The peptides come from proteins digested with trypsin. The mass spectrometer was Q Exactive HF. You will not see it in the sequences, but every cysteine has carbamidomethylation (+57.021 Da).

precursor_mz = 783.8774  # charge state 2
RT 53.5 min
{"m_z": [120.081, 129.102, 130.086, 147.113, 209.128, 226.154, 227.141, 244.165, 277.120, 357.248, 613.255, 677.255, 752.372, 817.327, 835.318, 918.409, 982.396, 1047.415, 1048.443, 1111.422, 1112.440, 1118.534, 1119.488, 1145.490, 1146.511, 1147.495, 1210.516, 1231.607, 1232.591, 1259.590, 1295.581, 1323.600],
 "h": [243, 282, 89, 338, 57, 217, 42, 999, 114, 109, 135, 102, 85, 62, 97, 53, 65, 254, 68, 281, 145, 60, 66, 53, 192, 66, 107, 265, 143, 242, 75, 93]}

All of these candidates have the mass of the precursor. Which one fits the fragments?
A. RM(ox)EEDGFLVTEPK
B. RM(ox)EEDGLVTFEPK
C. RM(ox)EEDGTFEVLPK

Option C.

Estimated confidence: high, 99%
Fragment ions:
120.081 immonium F
129.102 y1-H2O
130.086 y1-NH3
147.113 y1
226.154 y2-H2O
227.141 y2-NH3
244.165 y2
277.120 int FE
357.248 y3
613.255 b5-CH4SO
677.255 b5
817.327 b7-H2O
835.318 b7
982.396 b8
1111.422 b9
1146.511 b10-CH4SO
1210.516 b10
1259.590 b11-CH4SO
1323.600 b11